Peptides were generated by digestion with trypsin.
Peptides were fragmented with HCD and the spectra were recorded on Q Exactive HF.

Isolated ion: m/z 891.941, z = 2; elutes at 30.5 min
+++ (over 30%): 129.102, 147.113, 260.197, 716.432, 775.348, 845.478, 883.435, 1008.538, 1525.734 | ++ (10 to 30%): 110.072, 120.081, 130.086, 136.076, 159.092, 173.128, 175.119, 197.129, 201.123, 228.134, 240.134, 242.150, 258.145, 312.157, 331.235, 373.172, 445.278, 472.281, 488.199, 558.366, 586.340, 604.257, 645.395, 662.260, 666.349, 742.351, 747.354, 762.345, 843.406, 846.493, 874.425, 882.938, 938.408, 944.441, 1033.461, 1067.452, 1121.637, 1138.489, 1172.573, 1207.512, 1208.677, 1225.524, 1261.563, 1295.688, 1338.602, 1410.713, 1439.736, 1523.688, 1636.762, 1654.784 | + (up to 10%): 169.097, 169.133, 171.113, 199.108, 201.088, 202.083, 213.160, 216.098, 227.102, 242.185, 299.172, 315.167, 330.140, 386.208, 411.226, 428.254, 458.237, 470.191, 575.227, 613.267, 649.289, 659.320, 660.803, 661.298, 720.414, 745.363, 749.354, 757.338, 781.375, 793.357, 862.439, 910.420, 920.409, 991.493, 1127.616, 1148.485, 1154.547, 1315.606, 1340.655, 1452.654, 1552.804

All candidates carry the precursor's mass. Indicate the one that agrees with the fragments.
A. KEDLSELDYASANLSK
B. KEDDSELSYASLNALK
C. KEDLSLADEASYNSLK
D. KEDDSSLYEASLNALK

The answer is D. Count the b and y ions that match: 7 for A, 24 for B, 10 for C and 29 for D.

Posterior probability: 0.99
Ions assigned: 129.102 -> y1-H2O, 130.086 -> y1-NH3, 136.076 -> imm Y, 147.113 -> y1, 173.128 -> int(SL-CO), 201.088 -> int(EA), 201.123 -> int(SL), 228.134 -> int(LN), 240.134 -> b2-H2O, 242.185 -> y2-H2O, 258.145 -> b2, 260.197 -> y2, 299.172 -> int(LNA), 315.167 -> int(SLN), 331.235 -> y3, 373.172 -> b3, 428.254 -> y4-NH3, 445.278 -> y4, 470.191 -> b4-H2O, 488.199 -> b4, 558.366 -> y5, 575.227 -> b5, 604.257 -> b11-H2O++, 613.267 -> b11++, 645.395 -> y6, 660.803 -> b12-H2O++, 661.298 -> b12-NH3++, 662.260 -> b6, 716.432 -> y7, 747.354 -> a7, 757.338 -> b7-H2O, 762.345 -> b14++, 775.348 -> b7, 845.478 -> y8, 882.938 -> p-H2O++, 883.435 -> p-NH3++, 910.420 -> a8, 920.409 -> b8-H2O, 938.408 -> b8, 1008.538 -> y9, 1067.452 -> b9, 1138.489 -> b10, 1207.512 -> b11-H2O, 1225.524 -> b11, 1295.688 -> y12, 1338.602 -> b12, 1410.713 -> y13, 1452.654 -> b13, 1523.688 -> b14, 1525.734 -> y14, 1636.762 -> b15, 1654.784 -> y15